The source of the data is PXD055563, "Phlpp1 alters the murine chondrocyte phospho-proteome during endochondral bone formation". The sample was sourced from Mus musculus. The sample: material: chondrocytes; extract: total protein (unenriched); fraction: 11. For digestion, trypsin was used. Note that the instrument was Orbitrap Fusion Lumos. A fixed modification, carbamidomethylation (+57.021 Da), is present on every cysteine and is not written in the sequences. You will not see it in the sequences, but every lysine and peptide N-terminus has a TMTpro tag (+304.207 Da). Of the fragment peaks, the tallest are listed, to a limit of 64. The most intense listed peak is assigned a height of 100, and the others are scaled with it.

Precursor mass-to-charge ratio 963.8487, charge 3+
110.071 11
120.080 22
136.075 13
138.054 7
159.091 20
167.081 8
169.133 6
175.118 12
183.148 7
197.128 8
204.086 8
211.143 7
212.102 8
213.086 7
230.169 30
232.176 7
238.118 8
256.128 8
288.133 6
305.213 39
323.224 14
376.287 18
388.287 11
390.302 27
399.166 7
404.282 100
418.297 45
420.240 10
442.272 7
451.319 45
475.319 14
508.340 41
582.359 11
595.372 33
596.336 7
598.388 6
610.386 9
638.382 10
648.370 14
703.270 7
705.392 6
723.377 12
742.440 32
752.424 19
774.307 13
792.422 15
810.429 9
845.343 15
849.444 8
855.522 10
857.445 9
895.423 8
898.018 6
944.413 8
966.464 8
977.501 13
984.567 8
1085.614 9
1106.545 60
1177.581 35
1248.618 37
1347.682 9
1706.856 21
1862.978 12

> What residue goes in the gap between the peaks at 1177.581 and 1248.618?
The interval measures 71.037 and matches alanine (A), residue mass 71.037.

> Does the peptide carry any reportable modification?
Yes. Modification list: oxidation on M3.

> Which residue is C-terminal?
K (lysine).

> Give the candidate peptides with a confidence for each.
VPM(ox)GSGQEAAVAVTWTEIFSGK, 99%

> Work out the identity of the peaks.
- 404.282: b1
- 1106.545: b8
- 451.319: y1
- 508.340: y2
- 305.213: intact tag
- 1248.618: b10
- 1177.581: b9
- 595.372: y3
- 742.440: y4
- 120.080: imm F
- 159.091: imm W
- 376.287: a1
- 792.422: b5
- 648.370: b3
- 977.501: b7
- 855.522: y5
- 1347.682: b11
- 1085.614: y7
- 984.567: y6
- 849.444: b6
- 705.392: b4
- 288.133: int(TW)

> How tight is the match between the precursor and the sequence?
Error +0.1 ppm vs. calculated m/z 963.8486.

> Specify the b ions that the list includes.
b1, b3, b4, b5, b6, b7, b8, b9, b10 and b11.